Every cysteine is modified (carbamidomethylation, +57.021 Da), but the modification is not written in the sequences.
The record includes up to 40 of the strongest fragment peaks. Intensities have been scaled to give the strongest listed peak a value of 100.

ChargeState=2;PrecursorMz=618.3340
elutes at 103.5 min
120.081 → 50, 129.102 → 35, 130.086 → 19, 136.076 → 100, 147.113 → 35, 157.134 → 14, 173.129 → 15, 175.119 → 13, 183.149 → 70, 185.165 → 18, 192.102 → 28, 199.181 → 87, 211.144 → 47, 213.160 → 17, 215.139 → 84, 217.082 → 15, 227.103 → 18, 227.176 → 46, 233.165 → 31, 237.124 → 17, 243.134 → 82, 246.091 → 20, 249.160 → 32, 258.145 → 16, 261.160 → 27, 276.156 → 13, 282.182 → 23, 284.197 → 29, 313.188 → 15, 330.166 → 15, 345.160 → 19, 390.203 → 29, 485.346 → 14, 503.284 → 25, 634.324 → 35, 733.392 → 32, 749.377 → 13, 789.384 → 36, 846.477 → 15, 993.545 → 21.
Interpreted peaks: {"147.113": "y(1)", "276.156": "y(2)", "634.324": "y(5)", "846.477": "y(7)", "993.545": "y(8)", "243.134": "b(2)", "390.203": "b(3)", "503.284": "b(4)", "733.392": "b(6)", "129.102": "y(1)-H2O", "130.086": "y(1)-NH3", "258.145": "y(2)-H2O", "215.139": "a(2)", "345.160": "int(VMN)", "120.081": "immonium F"}
Suggested sequence: IEFLVMNIEK 90%
Formula: C57H94N12O16S
Calculated mass: 1234.6631 Da
Matched intensity: 40%
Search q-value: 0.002
Protein: ABC transporter, substrate-binding protein, family 5 (HMPREF0397_0924, D5RCI9)
Location: 288-297
Observed mass: 1234.653 Da

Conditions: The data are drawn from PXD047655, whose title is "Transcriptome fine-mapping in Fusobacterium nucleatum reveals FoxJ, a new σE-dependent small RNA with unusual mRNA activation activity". Sample from Fusobacterium nucleatum subsp. nucleatum ATCC 23726. Conditions of this sample: strain: ATCC 23726; material: cells; genome: NZ_CP028109.1. For digestion, trypsin was used. These are HCD spectra acquired on Orbitrap Fusion.